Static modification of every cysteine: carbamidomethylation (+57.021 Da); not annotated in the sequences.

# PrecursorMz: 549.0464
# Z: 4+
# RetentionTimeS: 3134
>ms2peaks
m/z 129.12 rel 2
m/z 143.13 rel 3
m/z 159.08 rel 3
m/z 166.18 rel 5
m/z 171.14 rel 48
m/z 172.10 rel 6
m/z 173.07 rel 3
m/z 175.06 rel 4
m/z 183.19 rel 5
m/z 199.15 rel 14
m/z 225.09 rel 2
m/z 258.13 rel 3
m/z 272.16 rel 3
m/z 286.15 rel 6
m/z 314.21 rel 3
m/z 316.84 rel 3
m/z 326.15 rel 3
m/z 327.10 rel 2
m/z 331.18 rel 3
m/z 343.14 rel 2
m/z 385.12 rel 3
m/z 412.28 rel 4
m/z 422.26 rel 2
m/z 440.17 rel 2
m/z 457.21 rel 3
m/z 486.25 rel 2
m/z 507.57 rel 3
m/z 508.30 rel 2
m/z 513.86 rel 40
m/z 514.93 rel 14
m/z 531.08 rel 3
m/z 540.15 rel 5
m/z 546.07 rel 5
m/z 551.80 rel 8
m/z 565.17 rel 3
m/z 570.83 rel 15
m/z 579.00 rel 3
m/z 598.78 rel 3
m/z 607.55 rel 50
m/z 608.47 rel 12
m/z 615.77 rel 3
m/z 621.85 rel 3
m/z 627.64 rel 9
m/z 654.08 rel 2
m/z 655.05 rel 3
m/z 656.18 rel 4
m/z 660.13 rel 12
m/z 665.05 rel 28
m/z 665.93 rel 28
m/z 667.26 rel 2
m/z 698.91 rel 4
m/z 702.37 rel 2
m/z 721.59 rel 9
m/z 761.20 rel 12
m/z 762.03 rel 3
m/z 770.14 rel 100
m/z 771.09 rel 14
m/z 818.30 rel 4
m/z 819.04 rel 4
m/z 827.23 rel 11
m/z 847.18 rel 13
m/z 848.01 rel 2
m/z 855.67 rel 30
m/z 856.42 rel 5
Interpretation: VVDGLGNPIDGKGPIEATERR, 99%
Modified residues: none | Mass error: +0.7 ppm | Matched intensity: 68% | Backbone bonds with an ion: 11 of 20 | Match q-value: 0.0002 | Precursor neutral mass: 2192.156 Da
Identified fragments: a2+ at 171.14 | y1+ at 175.06 | b2+ at 199.15 | a3+ at 286.15 | y2+ at 331.18 | y14+++ at 513.86 | y16+++ at 570.83 | y10++ at 579.00 | y11++ at 607.55 | y18+++ at 627.64 | y12++ at 665.05 | y19+++ at 665.93 | y13++ at 721.59 | y6+ or y14-H2O++ at 761.20 | y14++ at 770.14 | y15++ at 827.23 | y16++ at 855.67 | y7-H2O+ at 856.42

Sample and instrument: The study covers Rhizobium sp. Leaf68 and Sphingomonas sp. Leaf257. Digestion enzyme: trypsin. Peptides were fragmented with HCD and the spectra were recorded on Orbitrap Fusion. Fragments were measured at unit resolution, so match them within 0.5 m/z.